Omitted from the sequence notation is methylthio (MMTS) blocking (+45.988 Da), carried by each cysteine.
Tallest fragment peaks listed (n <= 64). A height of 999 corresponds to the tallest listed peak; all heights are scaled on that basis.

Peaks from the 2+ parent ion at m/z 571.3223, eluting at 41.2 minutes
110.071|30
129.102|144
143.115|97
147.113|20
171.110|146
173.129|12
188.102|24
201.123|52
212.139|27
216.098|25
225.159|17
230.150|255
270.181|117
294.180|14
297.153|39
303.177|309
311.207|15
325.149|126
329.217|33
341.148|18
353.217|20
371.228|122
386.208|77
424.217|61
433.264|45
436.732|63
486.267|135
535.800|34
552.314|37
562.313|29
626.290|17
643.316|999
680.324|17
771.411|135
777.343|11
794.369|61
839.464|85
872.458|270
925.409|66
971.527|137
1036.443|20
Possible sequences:
#1 AVVTKPGADQR (very high)
Mods: none; Calculated mass: 1140.6251 Da; Error: +4.3 ppm; Specificity: one end was not made by the enzyme; Stretches of unproven order: P6-D9, Q10-R11
Ions assigned:
y6	643.316
y2	303.177
y8	872.458
int TK	230.150
y9	971.527
y9++	486.267
y7	771.411
b4	371.228
b3	270.181
b9	839.464
y7++	386.208
y8++	436.732
int VT	201.123
y10++	535.800
int VTK	329.217
precursor-H2O++	562.313
int TK-H2O	212.139
b4-H2O	353.217
int PGAD	341.148
y6-NH3	626.290
int VTK-H2O	311.207
int VT-CO	173.129

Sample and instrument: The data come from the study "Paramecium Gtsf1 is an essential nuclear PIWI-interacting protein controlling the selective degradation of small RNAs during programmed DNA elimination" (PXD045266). Species sampled: Paramecium triaurelia. Sample details: strain: 51; material: whole cells; time: about 1.5 h before onset of autogamy; extract: anti-FLAG immunoprecipitation. Digested with trypsin. Instrument used: LTQ Orbitrap Elite.